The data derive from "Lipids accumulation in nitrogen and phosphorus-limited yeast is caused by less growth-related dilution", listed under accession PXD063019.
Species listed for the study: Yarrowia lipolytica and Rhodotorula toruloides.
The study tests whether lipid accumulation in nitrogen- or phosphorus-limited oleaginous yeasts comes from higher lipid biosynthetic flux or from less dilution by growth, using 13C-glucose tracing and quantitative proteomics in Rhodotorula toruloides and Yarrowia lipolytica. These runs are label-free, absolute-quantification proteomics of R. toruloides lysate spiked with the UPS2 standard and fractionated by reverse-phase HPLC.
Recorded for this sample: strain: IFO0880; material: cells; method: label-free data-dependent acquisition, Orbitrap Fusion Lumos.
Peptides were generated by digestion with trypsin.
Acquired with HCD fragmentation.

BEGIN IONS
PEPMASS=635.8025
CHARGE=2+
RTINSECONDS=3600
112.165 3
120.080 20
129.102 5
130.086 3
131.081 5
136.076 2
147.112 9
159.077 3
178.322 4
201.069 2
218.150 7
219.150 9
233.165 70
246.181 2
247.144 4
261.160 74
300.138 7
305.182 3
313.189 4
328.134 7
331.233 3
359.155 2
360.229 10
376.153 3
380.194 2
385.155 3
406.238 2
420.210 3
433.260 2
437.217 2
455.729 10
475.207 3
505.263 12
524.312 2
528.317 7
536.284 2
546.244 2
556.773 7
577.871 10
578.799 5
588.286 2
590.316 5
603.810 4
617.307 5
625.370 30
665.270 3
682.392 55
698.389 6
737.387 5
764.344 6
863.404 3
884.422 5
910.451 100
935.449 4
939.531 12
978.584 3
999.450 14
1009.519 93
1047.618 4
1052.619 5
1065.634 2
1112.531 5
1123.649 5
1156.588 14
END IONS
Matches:
1. SALDM[Oxidation]FGLDASK (highly likely, 90%)
Modified residues: oxidation on M5; Formula: C54H87N13O20S; Share of listed intensity explained: 13%; Backbone bonds with an ion: 8 of 11
Annotated peaks: 120.080 Imm-F, 999.450 y9, 147.112 y1, 556.773 y10^2+, 737.387 y7, 1112.531 y10, 590.316 y6, 131.081 a2, 884.422 y8, 129.102 y1-H2O, 935.449 y9-CH4SO, 159.077 b2, 305.182 y3, 420.210 y4, 130.086 y1-NH3
Probable second peptide in the scan: IFVC[Nethylmaleimide]GPPGQVK [z=2] - 246.181 y2, 261.160 b2, 360.229 b3, 528.317 y5, 588.286 b4, 625.370 y6, 682.392 y7, 910.451 y8, 1009.519 y9, 1156.588 y10